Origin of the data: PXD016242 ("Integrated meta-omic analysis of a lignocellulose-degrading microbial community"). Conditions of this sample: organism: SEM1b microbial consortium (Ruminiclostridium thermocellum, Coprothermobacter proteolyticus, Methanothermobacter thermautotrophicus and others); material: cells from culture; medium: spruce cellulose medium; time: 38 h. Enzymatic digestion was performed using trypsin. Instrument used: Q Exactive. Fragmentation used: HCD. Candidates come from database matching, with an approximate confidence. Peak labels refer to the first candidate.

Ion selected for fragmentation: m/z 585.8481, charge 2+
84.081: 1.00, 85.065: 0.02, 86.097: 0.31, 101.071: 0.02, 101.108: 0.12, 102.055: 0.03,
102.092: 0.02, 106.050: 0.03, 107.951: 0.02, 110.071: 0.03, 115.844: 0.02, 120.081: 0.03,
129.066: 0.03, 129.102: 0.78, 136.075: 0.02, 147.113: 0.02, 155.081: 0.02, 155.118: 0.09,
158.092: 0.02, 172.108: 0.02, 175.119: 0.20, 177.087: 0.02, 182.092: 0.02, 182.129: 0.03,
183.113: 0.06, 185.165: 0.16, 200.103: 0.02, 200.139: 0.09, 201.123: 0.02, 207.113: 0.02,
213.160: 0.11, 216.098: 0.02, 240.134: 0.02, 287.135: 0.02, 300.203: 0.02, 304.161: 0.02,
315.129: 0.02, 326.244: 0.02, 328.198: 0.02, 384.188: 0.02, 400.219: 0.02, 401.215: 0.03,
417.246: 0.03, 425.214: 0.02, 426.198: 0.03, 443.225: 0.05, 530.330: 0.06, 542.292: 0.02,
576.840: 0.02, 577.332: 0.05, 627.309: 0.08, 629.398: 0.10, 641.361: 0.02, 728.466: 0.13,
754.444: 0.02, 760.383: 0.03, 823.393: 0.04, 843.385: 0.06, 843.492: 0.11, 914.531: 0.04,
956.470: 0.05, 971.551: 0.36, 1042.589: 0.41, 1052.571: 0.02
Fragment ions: 175.119 y1 +R, 304.161 y2 +E, 417.246 y3 +L, 530.330 y4 +L, 629.398 y5 +V, 728.466 y6 +V, 843.492 y7 +D, 914.531 y8 +A, 971.551 y9 +G, 1042.589 y10 +A, 200.139 b2 +KA, 328.198 b4 +GA, 443.225 b5 +D, 542.292 b6 +V, 641.361 b7 +V, 754.444 b8 +L, 158.092 y1-17, 287.135 y2-17, 400.219 y3-17, 182.129 b2-18, 183.113 b2-17, 240.134 b3-17, 425.214 b5-18, 426.198 b5-17, 101.108 a1, 300.203 a4, 576.840 prec-18^2+, 577.332 prec-17^2+, 101.071 internal-AG-28, 129.066 internal-AG, 185.165 internal-VL-28, 200.103 internal-AGA, 213.160 internal-VL, 315.129 internal-AGAD, 326.244 internal-VLL, 84.081 imm(K-17), 86.097 imm(L/I), 102.055 imm(E)
Plausible peptides:
* KAGADVVLLER (confidence 0.99)
Chemical formula: C51H91N15O16
Mass error: +4.1 ppm
Matched intensity: 72%
Backbone bonds with an ion: 10 of 10
Protein: FAD-dependent pyridine nucleotide-disulfide oxidoreductase (TEPIRE1_1469, F4LUX7)
Species: Tepidanaerobacter acetatoxydans
Residues whose order the peaks leave open: none